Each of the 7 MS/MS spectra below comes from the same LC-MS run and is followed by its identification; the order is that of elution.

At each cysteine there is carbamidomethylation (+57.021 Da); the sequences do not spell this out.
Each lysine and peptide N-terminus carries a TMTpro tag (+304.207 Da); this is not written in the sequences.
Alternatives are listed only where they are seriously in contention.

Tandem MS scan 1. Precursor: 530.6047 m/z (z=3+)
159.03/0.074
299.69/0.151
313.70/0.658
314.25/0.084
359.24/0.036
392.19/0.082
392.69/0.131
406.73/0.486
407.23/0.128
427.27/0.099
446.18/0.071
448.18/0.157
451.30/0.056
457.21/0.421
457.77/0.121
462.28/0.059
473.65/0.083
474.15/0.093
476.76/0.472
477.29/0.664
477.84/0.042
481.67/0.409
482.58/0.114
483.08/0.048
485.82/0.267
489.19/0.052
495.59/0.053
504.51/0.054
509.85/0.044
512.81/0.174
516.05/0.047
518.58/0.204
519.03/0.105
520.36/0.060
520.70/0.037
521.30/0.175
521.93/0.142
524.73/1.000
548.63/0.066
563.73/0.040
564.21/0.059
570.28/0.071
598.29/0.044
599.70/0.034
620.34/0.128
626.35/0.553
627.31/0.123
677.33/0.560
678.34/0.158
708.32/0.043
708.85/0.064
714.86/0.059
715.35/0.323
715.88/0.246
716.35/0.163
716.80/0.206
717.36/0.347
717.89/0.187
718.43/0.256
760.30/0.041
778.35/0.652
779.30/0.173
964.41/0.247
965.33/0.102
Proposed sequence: SPHWTGSSSSPR, probability 99%
Modified residues: only the fixed ones | Calculated monoisotopic mass: 1588.7919 Da | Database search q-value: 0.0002 | From protein: Beta-lactamase class C penicillin binding protein (KY5_2462, A0A291Q6R9) | Organism: Streptomyces formicae
What each peak is: {"imm(W)": 159.03, "b3²⁺": 313.70, "y3": 359.24, "b1": 392.19, "b4²⁺": 406.73, "y4": 446.18, "b5²⁺": 457.21, "b6-H2O²⁺": 476.76, "b6²⁺": 485.82, "b2": 489.19, "b7-H2O²⁺": 520.36, "precursor-H2O³⁺": 524.73, "b8-H2O²⁺": 563.73, "a3": 598.29, "y11²⁺": 599.70, "y6": 620.34, "b3": 626.35, "b3+i": 627.31, "y7": 677.33, "y7+i": 678.34, "b11²⁺": 708.32, "y8": 778.35, "y8+i": 779.30, "y9": 964.41, "y9+i": 965.33}

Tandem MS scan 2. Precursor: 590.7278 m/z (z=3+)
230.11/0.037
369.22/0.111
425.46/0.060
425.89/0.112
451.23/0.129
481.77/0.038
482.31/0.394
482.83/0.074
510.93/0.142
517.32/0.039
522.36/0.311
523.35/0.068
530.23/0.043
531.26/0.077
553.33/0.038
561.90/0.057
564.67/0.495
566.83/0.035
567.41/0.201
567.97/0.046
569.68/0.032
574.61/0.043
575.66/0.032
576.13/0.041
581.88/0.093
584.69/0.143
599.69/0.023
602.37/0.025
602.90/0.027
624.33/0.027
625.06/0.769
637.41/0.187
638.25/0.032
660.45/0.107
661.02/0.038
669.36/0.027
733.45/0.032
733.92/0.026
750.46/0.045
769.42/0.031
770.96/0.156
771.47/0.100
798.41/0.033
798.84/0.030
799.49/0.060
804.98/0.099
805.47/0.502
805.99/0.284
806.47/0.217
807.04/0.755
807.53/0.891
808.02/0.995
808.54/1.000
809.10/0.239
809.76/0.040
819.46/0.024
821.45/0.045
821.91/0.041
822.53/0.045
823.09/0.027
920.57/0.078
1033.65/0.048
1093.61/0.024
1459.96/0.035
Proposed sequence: KLLGLDAK, probability 99%
Modified residues: only the fixed ones | Calculated monoisotopic mass: 1769.1596 Da | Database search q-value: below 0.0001
What each peak is: {"b1²⁺": 369.22, "b2²⁺": 425.89, "y1": 451.23, "b3²⁺": 482.31, "b4²⁺": 510.93, "y7²⁺": 517.32, "y2": 522.36, "y2+i": 523.35, "b5²⁺": 567.41, "precursor-H2O³⁺": 584.69, "b6²⁺": 625.06, "y3": 637.41, "y3+i": 638.25, "b7²⁺": 660.45, "y4-NH3": 733.45, "y4": 750.46, "y5": 807.53, "a2": 822.53, "y6": 920.57, "y7": 1033.65}

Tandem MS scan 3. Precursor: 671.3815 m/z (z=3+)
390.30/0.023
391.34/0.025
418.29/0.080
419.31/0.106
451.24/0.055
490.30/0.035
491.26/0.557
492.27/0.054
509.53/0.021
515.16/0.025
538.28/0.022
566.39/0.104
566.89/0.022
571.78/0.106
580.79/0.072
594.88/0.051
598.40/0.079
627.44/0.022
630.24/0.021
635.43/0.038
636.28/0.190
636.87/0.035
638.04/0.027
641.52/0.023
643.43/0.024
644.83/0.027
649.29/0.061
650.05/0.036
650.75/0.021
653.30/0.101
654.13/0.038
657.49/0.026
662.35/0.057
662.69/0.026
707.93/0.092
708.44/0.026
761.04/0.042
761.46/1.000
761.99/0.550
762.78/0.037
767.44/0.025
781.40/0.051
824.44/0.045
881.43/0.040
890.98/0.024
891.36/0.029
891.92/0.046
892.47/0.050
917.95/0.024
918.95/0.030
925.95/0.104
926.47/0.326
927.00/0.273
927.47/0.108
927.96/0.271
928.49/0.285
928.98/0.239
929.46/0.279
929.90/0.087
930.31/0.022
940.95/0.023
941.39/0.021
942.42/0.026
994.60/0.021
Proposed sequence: ADIREELGPEFK, probability 99%
Modified residues: only the fixed ones | Calculated monoisotopic mass: 2011.1235 Da | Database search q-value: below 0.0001 | From protein: Sec-independent protein translocase protein TatB (tatB, A0A291QFQ5) | Organism: Streptomyces formicae
What each peak is: {"y1": 451.24, "b2": 491.26, "b2+i": 492.27, "b7²⁺": 566.39, "y2": 598.40, "b10²⁺": 707.93, "y10²⁺": 761.46, "y4": 824.44, "y5": 881.43, "y6": 994.60}

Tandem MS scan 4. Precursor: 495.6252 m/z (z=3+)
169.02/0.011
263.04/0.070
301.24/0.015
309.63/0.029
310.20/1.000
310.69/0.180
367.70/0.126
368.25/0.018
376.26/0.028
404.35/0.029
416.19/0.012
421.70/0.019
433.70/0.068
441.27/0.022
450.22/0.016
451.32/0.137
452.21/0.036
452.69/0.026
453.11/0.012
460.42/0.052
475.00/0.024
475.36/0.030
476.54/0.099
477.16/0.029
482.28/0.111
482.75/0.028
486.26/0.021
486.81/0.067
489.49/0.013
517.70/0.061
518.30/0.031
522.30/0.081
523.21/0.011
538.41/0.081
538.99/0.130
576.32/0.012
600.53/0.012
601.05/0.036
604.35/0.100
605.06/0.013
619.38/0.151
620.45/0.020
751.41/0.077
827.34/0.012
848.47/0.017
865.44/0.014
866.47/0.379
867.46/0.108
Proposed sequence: LGEFDPAK, probability 99%
Modified residues: only the fixed ones | Calculated monoisotopic mass: 1483.8532 Da | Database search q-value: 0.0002 | From protein: Putative integral membrane protein (KY5_4295c, A0A291QCX0) | Organism: Streptomyces formicae
What each peak is: {"y3²⁺": 310.20, "y4²⁺": 367.70, "b4²⁺": 376.26, "b5²⁺": 433.70, "y5²⁺": 441.27, "y1": 451.32, "y1+i": 452.21, "b2": 475.36, "b6²⁺": 482.28, "b7²⁺": 517.70, "y2": 522.30, "y2+i": 523.21, "b3": 604.35, "y3": 619.38, "y3+i": 620.45, "b4": 751.41, "b5": 866.47, "b5+i": 867.46}

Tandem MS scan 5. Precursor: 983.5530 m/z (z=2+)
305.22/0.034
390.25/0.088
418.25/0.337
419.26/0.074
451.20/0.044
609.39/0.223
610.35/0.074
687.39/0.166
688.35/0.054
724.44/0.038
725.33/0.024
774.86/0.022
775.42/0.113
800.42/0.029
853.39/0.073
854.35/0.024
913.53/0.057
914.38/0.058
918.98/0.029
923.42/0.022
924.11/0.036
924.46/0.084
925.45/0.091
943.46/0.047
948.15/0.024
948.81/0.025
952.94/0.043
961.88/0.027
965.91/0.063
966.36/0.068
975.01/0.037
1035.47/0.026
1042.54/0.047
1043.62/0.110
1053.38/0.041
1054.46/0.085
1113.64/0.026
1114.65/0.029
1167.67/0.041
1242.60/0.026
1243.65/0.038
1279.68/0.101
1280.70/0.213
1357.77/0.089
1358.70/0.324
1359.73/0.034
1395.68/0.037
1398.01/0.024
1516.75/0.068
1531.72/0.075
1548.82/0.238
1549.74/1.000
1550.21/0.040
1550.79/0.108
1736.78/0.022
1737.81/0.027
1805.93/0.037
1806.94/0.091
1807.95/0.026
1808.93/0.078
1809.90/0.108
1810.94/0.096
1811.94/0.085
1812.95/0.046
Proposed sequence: LPGDLIEAEDGTK, probability 99%
Modified residues: only the fixed ones | Calculated monoisotopic mass: 1965.0916 Da | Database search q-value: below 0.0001 | From protein: Methionine--tRNA ligase (metG, A0A291QCJ5) | Organism: Streptomyces formicae
What each peak is: {"a1": 390.25, "b1": 418.25, "b1+i": 419.26, "y1": 451.20, "y3": 609.39, "y3+i": 610.35, "b4": 687.39, "b4+i": 688.35, "y4": 724.44, "y12²⁺": 774.86, "b5": 800.42, "y5": 853.39, "y5+i": 854.35, "b6": 913.53, "y6": 924.46, "y7-H2O": 1035.47, "b7": 1042.54, "y7": 1053.38, "b8": 1113.64, "b9": 1242.60, "y9": 1279.68, "b10": 1357.77, "y12-NH3": 1531.72, "y12": 1548.82}

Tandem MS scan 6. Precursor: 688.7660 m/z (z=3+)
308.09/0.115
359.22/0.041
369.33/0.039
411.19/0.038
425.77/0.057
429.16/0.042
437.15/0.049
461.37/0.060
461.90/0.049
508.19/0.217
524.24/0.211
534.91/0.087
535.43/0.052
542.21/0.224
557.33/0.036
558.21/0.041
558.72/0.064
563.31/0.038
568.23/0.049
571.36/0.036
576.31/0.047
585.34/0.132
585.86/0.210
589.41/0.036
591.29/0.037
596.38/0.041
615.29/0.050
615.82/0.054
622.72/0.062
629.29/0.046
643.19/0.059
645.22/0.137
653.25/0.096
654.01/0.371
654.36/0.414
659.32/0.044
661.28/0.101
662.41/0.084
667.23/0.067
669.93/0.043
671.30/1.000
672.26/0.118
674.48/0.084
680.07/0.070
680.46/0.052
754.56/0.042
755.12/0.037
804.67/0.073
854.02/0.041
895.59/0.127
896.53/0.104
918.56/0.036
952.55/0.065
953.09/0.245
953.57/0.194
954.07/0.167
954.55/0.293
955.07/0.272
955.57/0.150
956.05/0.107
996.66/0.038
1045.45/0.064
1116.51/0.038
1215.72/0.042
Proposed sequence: KIAFTPAGLVVPSR, probability 90%
Modified residues: only the fixed ones | Calculated monoisotopic mass: 2063.2752 Da | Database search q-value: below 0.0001
What each peak is: {"y3": 359.22, "b1²⁺": 369.33, "b3²⁺": 461.37, "b4²⁺": 534.91, "y5": 557.33, "b5²⁺": 585.86, "y6-NH3": 653.25, "b9²⁺": 754.56, "y9": 895.59, "y10": 996.66}

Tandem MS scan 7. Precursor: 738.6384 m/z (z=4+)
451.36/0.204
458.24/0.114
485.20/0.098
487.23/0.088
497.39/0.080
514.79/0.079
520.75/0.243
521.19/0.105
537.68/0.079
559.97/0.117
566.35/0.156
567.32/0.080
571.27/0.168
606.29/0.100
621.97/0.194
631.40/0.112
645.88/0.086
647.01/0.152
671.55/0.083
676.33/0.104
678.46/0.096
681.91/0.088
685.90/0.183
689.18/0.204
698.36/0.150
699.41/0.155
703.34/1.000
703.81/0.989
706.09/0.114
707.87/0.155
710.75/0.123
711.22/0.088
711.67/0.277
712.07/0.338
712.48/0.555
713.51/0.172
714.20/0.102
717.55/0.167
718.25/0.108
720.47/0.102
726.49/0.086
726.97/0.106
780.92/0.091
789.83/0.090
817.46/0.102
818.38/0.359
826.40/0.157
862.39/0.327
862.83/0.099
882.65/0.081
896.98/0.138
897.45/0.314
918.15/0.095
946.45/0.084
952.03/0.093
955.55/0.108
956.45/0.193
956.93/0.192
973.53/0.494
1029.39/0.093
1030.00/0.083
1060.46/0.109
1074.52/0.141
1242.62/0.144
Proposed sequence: TTVPHEAPVLASAVDVYAGAAWHER, probability 90%
Modified residues: only the fixed ones | Calculated monoisotopic mass: 2950.5262 Da | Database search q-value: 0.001 | From protein: NADH-ubiquinone oxidoreductase chain C (KY5_4751, A0A291QDJ0) | Organism: Streptomyces formicae
What each peak is: {"y5": 698.36, "b4": 703.34, "y7": 826.40, "b15²⁺": 896.98, "y8": 897.45, "b16²⁺": 946.45, "y18²⁺": 956.45, "y9": 1060.46}

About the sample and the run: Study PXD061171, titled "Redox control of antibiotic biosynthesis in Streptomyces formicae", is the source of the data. Biological source: Streptomyces formicae. Sample conditions: material: whole-cell biomass; medium: SFM agar; time: 5 days growth. Proteolytic enzyme: trypsin. MS/MS on Orbitrap Eclipse, fragmentation by CID. Expect fragment mass errors of up to 0.5 m/z.